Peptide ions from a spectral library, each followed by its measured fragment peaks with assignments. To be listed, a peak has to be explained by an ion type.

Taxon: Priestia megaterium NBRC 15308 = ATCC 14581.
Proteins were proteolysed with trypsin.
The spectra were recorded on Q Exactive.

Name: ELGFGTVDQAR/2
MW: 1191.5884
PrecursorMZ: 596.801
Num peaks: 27
84.045 10 immonium E-H2O
86.097 30 immonium L/I
102.055 7 a1
112.087 3 immonium R-NH3
120.081 100 immonium F
141.066 9 internal GT-H2O
158.092 4 y1-NH3
159.076 3 internal GT
171.112 3 internal LG
173.129 2 internal TV-CO
175.119 20 y1
177.102 21 internal GF-CO
201.124 2 internal TV
205.097 4 internal GF
215.139 42 a2
225.123 34 b2-H2O
240.133 3 internal GTV-H2O
243.134 3 b2
246.156 5 y2
258.145 4 internal GTV
356.202 3 y3-H2O
374.214 22 y3
489.241 12 y4
588.309 11 y5
689.361 3 y6
728.367 7 y7-H2O
746.375 17 y7
Match probability: 99%

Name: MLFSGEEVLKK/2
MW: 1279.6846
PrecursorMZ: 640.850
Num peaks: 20
102.055 2 immonium E
104.053 32 immonium M
120.081 50 immonium F
129.102 31 y1-H2O
130.086 12 y1-NH3
147.112 6 y1
187.071 6 internal GE
207.112 7 internal FS-CO
217.137 100 a2
235.107 4 internal FS
242.186 6 internal LK
245.132 17 b2
257.198 2 y2-H2O
275.207 6 y2
388.293 4 y3
392.201 2 b3
445.252 3 y8²⁺
487.358 6 y4
802.468 4 y7
889.495 5 y8
Match probability: 99%

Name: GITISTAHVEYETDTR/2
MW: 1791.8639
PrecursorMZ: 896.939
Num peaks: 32
143.118 14 a2
158.092 3 y1-NH3
171.113 10 b2
175.119 8 y1
187.144 6 internal IT-CO
197.128 2 internal IT-H2O
201.123 1 internal IS
209.104 3 internal AH
209.140 3 internal HV-CO
215.139 3 internal IT
237.134 4 internal HV
254.150 20 b3-H2O
259.138 5 y2-NH3
272.160 17 b3
276.166 100 y2
284.160 2 internal TIS-H2O
302.171 2 internal TIS
308.170 2 internal AHV
310.151 2 internal TAH
367.235 3 b4-H2O
397.182 4 internal STAH
492.239 6 y4
621.283 3 y5
763.407 2 b8-H2O
781.422 2 b8
784.346 6 y6
913.390 21 y7
1009.532 1 b10
1012.457 22 y8
1132.494 2 y9-NH3
1149.514 5 y9
1220.559 9 y10
Match probability: 99%

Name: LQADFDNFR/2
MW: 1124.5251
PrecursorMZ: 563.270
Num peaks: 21
84.045 2 immonium Q-NH3
86.097 100 immonium L/I
101.071 1 immonium Q
120.081 10 immonium F
158.092 2 y1-NH3
175.119 6 y1
214.154 1 a2
225.123 17 b2-NH3
235.107 2 internal DF-CO
242.150 18 b2
263.103 1 internal DF
305.158 1 y2-NH3
313.187 2 b3
322.187 3 y2
419.202 2 y3-NH3
436.230 13 y3
551.256 5 y4
698.325 10 y5
813.348 3 y6
884.389 6 y7
994.435 4 y8-H2O
Match probability: 99%